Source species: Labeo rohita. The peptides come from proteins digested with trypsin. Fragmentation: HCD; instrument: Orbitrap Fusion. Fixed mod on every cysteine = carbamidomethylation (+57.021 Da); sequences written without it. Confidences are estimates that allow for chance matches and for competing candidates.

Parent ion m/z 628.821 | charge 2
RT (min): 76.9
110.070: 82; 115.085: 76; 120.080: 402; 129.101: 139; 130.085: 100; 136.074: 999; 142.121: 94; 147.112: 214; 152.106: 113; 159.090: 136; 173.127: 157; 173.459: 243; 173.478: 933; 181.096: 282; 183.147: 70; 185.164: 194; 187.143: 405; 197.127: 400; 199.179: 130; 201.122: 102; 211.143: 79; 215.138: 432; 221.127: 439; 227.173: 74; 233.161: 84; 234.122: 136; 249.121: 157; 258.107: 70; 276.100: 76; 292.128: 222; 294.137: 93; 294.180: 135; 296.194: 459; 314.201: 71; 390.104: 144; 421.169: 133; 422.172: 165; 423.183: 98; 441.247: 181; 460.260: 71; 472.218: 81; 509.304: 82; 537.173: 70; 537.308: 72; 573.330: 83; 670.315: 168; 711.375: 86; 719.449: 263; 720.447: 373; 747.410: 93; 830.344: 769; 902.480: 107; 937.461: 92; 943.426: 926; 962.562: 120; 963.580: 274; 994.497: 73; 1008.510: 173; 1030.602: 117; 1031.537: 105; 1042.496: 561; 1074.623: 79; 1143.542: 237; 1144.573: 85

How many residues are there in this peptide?
10 residues in total.

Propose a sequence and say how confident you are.
LTVLCNDFFK
Match confidence: 0.99

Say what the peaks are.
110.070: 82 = unknown; 115.085: 76 = unknown; 120.080: 402 = imm(F); 129.101: 139 = y(1)-H2O; 130.085: 100 = y(1)-NH3; 136.074: 999 = unknown; 142.121: 94 = unknown; 147.112: 214 = y(1); 152.106: 113 = unknown; 159.090: 136 = unknown; 173.127: 157 = unknown; 173.459: 243 = unknown; 173.478: 933 = unknown; 181.096: 282 = unknown; 183.147: 70 = unknown; 185.164: 194 = unknown; 187.143: 405 = a(2); 197.127: 400 = b(2)-H2O; 199.179: 130 = unknown; 201.122: 102 = unknown; 211.143: 79 = unknown; 215.138: 432 = b(2); 221.127: 439 = unknown; 227.173: 74 = unknown; 233.161: 84 = unknown; 234.122: 136 = unknown; 249.121: 157 = unknown; 258.107: 70 = unknown; 276.100: 76 = unknown; 292.128: 222 = unknown; 294.137: 93 = unknown; 294.180: 135 = y(2); 296.194: 459 = b(3)-H2O; 314.201: 71 = unknown; 390.104: 144 = internal-CND; 421.169: 133 = unknown; 422.172: 165 = unknown; 423.183: 98 = unknown; 441.247: 181 = y(3); 460.260: 71 = unknown; 472.218: 81 = y(7)^2+; 509.304: 82 = unknown; 537.173: 70 = internal-CNDF; 537.308: 72 = unknown; 573.330: 83 = unknown; 670.315: 168 = y(5); 711.375: 86 = unknown; 719.449: 263 = unknown; 720.447: 373 = unknown; 747.410: 93 = unknown; 830.344: 769 = y(6); 902.480: 107 = unknown; 937.461: 92 = unknown; 943.426: 926 = y(7); 962.562: 120 = unknown; 963.580: 274 = unknown; 994.497: 73 = unknown; 1008.510: 173 = unknown; 1030.602: 117 = unknown; 1031.537: 105 = unknown; 1042.496: 561 = y(8); 1074.623: 79 = unknown; 1143.542: 237 = y(9); 1144.573: 85 = unknown